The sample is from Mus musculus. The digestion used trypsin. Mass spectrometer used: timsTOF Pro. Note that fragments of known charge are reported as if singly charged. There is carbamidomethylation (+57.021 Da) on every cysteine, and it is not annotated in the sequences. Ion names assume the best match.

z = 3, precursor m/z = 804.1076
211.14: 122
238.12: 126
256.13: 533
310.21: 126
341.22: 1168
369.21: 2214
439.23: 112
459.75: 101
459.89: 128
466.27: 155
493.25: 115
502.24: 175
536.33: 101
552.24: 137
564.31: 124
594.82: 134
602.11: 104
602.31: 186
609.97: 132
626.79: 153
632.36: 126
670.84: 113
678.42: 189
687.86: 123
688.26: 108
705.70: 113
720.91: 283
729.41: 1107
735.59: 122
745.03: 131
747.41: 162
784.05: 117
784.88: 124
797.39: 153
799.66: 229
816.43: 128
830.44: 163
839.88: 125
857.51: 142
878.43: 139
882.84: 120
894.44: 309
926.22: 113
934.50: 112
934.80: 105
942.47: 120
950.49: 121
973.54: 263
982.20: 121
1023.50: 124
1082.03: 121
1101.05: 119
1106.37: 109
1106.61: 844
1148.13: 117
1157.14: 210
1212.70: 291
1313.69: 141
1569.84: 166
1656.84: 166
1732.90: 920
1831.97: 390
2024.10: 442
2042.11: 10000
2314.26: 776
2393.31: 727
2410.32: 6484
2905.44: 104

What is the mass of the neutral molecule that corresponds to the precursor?
2409.301 Da; that is (m/z − 1.00728) times 3.

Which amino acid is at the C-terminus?
R, that is, arginine.

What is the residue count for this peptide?
Number of residues: 21.

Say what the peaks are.
632.36 y5+; 729.41 y6+; 857.51 y7+; 1212.70 y10+; 720.91 y12++; 1569.84 y13+; 1732.90 y14+; 1831.97 y15+; 2042.11 y17+; 1106.61 y19++; 1157.14 y20++; 256.13 b3+; 369.21 b4+; 466.27 b5+; 678.42 b7+; 2024.10 y17-H2O+; 1148.13 y20-H2O++; 238.12 b3-H2O+; 2410.32 prec+; 211.14 IP internal

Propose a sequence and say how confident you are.
PTGIPIVYELDQNLKPTKPMR (very strong, 99%)